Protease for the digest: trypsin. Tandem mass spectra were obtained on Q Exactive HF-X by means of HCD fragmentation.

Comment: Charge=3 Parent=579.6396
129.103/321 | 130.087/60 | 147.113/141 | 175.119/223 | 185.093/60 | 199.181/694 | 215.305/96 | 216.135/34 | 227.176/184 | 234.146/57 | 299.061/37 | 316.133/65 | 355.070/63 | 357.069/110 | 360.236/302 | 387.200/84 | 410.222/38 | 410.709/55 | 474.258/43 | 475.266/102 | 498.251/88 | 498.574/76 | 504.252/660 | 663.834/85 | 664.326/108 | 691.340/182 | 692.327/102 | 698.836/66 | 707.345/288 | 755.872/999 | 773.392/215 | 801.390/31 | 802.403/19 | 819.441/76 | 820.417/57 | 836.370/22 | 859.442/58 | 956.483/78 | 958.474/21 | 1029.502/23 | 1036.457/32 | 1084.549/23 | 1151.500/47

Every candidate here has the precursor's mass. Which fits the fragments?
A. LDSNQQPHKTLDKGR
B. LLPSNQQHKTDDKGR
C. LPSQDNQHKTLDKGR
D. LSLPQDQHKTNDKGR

Selected: B, LLPSNQQHKTDDKGR. Ion types: b and y; matched: 3 for A, 12 for B, 3 for C and 4 for D.

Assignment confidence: 99%
Matched peaks:
  175.119 y1
  185.093 internal-PS
  199.181 a2
  227.176 b2
  360.236 y3
  410.222 y7++
  475.266 y4
  504.252 y13+++
  663.834 y11++
  691.340 y6
  698.836 y12-NH3++
  707.345 y12++
  755.872 y13++
  773.392 b14-NH3++
  802.403 y7-NH3
  819.441 y7
  956.483 y8
  1084.549 y9